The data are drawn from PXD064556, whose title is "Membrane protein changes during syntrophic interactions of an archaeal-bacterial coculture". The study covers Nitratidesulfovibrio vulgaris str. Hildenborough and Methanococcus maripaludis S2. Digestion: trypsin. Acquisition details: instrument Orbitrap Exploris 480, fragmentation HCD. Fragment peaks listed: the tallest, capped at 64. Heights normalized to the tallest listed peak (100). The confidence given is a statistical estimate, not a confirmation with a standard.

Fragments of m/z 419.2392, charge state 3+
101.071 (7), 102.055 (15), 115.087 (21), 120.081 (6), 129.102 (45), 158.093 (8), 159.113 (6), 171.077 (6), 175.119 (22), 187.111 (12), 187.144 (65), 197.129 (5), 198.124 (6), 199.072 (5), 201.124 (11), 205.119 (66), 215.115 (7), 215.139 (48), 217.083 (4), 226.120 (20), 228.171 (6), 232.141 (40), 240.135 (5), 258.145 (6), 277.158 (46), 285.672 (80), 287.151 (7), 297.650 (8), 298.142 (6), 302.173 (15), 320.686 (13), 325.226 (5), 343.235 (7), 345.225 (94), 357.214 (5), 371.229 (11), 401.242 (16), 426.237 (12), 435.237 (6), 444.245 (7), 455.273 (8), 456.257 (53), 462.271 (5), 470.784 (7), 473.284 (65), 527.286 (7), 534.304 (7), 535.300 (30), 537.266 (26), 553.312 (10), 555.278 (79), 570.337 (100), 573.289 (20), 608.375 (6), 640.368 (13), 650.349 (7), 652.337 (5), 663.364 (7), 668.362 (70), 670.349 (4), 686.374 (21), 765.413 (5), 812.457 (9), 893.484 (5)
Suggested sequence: ESVKEIPQLGR (confidence 0.99)
Mods: none
Elemental formula: C54H94N16O18
Theoretical neutral mass: 1254.6932 Da
Precursor error: +2.0 ppm
Matched intensity: 64%
Protein match: Elongation factor 1-alpha (tuf, Q6LXI1)
Residues: 395-405
Species: Methanococcus maripaludis
Measured neutral mass: 1254.696 Da
Residues whose order the peaks leave open: E1-S2
Peak labels: 175.12 -> y1 | 232.14 -> y2 | 345.23 -> y3 | 473.28 -> y4 | 570.34 -> y5 | 285.67 -> y5²⁺ | 812.46 -> y7 | 470.78 -> y8²⁺ | 217.08 -> b2 | 444.25 -> b4 | 573.29 -> b5 | 287.15 -> b5²⁺ | 686.37 -> b6 | 158.09 -> y1-NH3 | 215.12 -> y2-NH3 | 455.27 -> y4-H2O | 456.26 -> y4-NH3 | 553.31 -> y5-NH3 | 277.16 -> y5-NH3²⁺ | 462.27 -> y8-NH3²⁺ | 199.07 -> b2-H2O | 298.14 -> b3-H2O | 426.24 -> b4-H2O | 555.28 -> b5-H2O | 668.36 -> b6-H2O | 765.41 -> b7-H2O | 102.06 -> a1 | 198.12 -> internal PQ-CO | 226.12 -> internal PQ | 228.17 -> internal VK | 240.14 -> internal KE-H2O | 258.15 -> internal KE | 357.21 -> internal VKE | 371.23 -> internal KEI | 101.07 -> Imm-Q